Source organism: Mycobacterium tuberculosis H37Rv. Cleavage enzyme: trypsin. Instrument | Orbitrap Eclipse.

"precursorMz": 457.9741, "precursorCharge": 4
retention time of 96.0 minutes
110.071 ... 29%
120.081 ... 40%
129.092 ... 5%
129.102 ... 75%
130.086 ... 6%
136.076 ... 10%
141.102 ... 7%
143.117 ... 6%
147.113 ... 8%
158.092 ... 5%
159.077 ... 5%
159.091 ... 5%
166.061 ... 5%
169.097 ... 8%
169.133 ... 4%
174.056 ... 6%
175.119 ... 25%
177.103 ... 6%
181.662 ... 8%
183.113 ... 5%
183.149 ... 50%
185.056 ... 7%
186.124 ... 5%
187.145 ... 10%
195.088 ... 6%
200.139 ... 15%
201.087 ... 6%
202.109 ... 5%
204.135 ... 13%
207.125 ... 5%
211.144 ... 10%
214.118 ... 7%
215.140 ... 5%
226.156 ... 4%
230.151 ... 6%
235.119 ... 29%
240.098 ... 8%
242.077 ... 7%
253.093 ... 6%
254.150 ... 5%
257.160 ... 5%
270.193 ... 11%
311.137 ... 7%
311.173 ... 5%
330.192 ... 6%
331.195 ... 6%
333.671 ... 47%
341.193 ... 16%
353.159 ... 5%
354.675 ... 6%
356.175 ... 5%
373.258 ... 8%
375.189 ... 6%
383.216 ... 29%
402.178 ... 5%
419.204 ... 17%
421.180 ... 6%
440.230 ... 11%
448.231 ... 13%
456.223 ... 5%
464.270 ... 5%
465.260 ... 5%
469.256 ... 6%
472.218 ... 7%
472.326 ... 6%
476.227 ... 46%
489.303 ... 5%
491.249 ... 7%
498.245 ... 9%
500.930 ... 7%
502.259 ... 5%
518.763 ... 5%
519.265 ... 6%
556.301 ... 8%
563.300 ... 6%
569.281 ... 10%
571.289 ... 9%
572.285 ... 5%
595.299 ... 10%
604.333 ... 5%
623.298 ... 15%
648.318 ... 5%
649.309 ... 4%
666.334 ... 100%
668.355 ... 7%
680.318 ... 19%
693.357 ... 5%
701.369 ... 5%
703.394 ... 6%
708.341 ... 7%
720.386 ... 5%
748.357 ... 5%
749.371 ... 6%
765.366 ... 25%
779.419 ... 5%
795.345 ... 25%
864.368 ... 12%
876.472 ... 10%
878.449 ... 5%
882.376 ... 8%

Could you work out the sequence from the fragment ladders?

The precursor ion (m/z 457.9741, charge 4+) has a neutral mass of 1827.867 Da.

The y series goes from the C-terminus, and its starting value is water plus a proton (19.018):
y1 175.119: +156.101 = R
y3 383.216: +208.097 = maybe A + H; order not shown
y4 498.245: +115.029 = D
y5 569.281: +71.036 = A
y6 666.334: +97.053 = P
y7 779.419: +113.085 = L/I
y8 876.472: +97.053 = P
From the final y ion to the full peptide (MH+): 952.40 = unidentified residues

b ladder (N-terminus first), start = proton (1.007):
b 419.204: +418.197 = unidentified residues
b 476.227: +57.023 = G
b 623.298: +147.071 = F
b 680.318: +57.020 = G
b 795.345: +115.027 = D
b 882.376: +87.031 = S

Across the two ladders, b 882.376 to the complement of y 876.472: 71.03 = A

What the steps support is [gap 418.197]GFGDSAPLPAD[gap 208.097]R; they leave the rest open. Leu and Ile weigh the same, so both are written L.

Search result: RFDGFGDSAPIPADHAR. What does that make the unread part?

RFD accounts for the 418.197 gap (calc. 418.196).
HA accounts for the 208.097 gap (calc. 208.096).
Peptide mass: 1827.865 Da (calculated).

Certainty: 99%
Ion assignments: 175.119 y1 +R, 383.216 y3 +HA, 498.245 y4 +D, 569.281 y5 +A, 666.334 y6 +P, 333.671 y6^2, 779.419 y7 +I, 876.472 y8 +P, 419.204 b3 +RFD, 476.227 b4 +G, 623.298 b5 +F, 680.318 b6 +G, 795.345 b7 +D, 882.376 b8 +S, 158.092 y1-NH3, 648.318 y6-H2O, 649.309 y6-NH3, 402.178 b3-NH3, 864.368 b8-H2O, 448.231 a4, 595.299 a5, 141.102 int(AP-CO), 159.077 int(SA), 169.097 int(AP), 183.149 int(PI-CO), 211.144 int(PI), 253.093 int(DH), 110.071 immonium H, 120.081 immonium F